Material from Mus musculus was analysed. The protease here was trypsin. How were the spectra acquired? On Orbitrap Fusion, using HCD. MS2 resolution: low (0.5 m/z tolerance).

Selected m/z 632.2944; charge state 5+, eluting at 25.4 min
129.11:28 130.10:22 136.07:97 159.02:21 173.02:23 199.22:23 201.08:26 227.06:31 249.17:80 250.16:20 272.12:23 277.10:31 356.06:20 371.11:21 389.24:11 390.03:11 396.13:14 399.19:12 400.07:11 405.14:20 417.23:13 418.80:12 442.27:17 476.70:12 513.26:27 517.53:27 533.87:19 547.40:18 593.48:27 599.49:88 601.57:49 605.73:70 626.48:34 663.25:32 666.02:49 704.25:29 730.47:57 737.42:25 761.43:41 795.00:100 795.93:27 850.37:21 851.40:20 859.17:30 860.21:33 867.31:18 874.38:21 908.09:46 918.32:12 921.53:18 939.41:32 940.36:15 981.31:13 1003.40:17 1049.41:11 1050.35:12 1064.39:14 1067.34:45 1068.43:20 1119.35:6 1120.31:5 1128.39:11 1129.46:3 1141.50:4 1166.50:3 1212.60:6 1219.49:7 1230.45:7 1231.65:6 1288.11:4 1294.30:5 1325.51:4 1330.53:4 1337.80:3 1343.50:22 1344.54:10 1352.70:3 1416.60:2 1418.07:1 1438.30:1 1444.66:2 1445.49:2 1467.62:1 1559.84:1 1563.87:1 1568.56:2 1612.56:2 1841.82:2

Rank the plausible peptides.
LYQDTRGSYGSDPEEEEYRQQLAAHSK (prob. 99%)

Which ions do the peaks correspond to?
129.11 y1-H2O | 136.07 Imm-Y | 249.17 a2 | 277.10 b2 | 371.11 y3 | 389.24 b6 2+ | 405.14 b3 | 442.27 y4 | 513.26 y5 | 601.57 y10 2+ | 605.73 y15 3+ | 626.48 y6 | 666.02 y11 2+ | 730.47 y12 2+ | 737.42 y7-NH3 | 795.00 y13 2+ | 859.17 y14 2+ | 908.09 y15 2+ | 921.53 b8 | 1119.35 y19 2+ | 1141.50 b10 | 1325.51 b12-H2O | 1330.53 y11 | 1343.50 b12 | 1344.54 b12 isotope

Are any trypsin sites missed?
2; cleavage was missed after R6 and R19.

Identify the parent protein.
Tight junction protein 2 (Tjp2, Q9Z0U1), residues 1126 to 1152.

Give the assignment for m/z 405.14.
What appears at m/z 405.14 is b3, namely the first 3 residues (LYQ), charge 1+.